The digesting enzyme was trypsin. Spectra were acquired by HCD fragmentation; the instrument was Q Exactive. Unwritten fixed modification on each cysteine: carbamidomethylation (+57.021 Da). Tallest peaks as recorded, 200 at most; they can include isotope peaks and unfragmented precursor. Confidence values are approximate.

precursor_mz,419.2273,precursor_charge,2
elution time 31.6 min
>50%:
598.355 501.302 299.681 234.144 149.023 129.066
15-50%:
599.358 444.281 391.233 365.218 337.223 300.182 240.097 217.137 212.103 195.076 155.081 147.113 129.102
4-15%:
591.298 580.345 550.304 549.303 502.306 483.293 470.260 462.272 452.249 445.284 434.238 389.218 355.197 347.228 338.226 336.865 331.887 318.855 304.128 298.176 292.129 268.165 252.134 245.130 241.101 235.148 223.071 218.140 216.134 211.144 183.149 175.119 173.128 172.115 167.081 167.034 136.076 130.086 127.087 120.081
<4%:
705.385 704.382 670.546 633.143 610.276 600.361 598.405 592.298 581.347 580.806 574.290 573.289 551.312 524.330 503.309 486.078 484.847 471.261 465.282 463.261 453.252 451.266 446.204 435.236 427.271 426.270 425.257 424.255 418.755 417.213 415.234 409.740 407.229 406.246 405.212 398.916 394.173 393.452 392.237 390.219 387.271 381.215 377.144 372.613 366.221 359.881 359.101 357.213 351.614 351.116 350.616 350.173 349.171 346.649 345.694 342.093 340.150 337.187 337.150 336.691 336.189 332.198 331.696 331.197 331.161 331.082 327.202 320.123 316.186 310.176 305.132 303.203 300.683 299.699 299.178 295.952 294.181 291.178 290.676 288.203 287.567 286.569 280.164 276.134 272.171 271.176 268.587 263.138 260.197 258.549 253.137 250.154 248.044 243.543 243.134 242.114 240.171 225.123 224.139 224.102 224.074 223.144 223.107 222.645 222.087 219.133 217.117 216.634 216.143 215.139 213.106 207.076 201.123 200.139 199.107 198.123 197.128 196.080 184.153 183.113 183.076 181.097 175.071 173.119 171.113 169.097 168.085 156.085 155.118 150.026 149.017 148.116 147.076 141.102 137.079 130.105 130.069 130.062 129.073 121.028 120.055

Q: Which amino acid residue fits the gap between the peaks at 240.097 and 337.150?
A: Gap of 97.053 observed, consistent with residue mass 97.053 for proline (P).

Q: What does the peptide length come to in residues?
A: 8 residues long.

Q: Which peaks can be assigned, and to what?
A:
* 147.113 = y1 +K
* 234.144 = y2 +S
* 347.228 = y3 +L
* 444.281 = y4 +P
* 222.645 = y4 2+
* 501.302 = y5 +G
* 598.355 = y6 +P
* 299.681 = y6 2+
* 240.097 = b2 +[Gln->pyro-Glu]-QQ
* 337.150 = b3 +P
* 394.173 = b4 +G
* 129.102 = y1-H2O
* 130.086 = y1-NH3
* 216.134 = y2-H2O
* 217.117 = y2-NH3
* 426.270 = y4-H2O
* 483.293 = y5-H2O
* 580.345 = y6-H2O
* 290.676 = y6-H2O 2+
* 355.197 = y7-NH3 2+
* 222.087 = b2-H2O
* 223.071 = b2-NH3
* 320.123 = b3-NH3
* 377.144 = b4-NH3
* 212.103 = a2
* 127.087 = PG-CO internal
* 155.081 = PG internal
* 173.128 = LS-CO internal
* 183.113 = LS-H2O internal
* 183.149 = PL-CO internal
* 201.123 = LS internal
* 211.144 = PL internal
* 252.134 = PGP internal
* 268.165 = GPL internal
* 280.164 = PLS-H2O internal
* 298.176 = PLS internal
* 365.218 = PGPL internal
* 452.249 = PGPLS internal
* 148.116 = y1 isotope
* 156.085 = PG internal isotope
* 184.153 = PL-CO internal isotope
* 213.106 = a2 isotope
* 223.144 = y4 2+ isotope
* 224.074 = b2-NH3 isotope
* 235.148 = y2 isotope
* 241.101 = b2 isotope
* 253.137 = PGP internal isotope
* 291.178 = y6-H2O 2+ isotope
* 299.178 = PLS internal isotope
* 300.182 = y6 2+ isotope
* 300.683 = y6 2+ 2nd isotope
* 366.221 = PGPL internal isotope
* 427.271 = y4-H2O isotope
* 445.284 = y4 isotope
* 453.252 = PGPLS internal isotope
* 502.306 = y5 isotope
* 503.309 = y5 2nd isotope
* 581.347 = y6-H2O isotope
* 599.358 = y6 isotope
* 600.361 = y6 2nd isotope

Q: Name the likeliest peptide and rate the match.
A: [Gln->pyro-Glu]-QQPGPLSK [99%]

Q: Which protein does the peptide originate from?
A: Protein MAM3 (MAM3, Q12296), residues 400 to 407.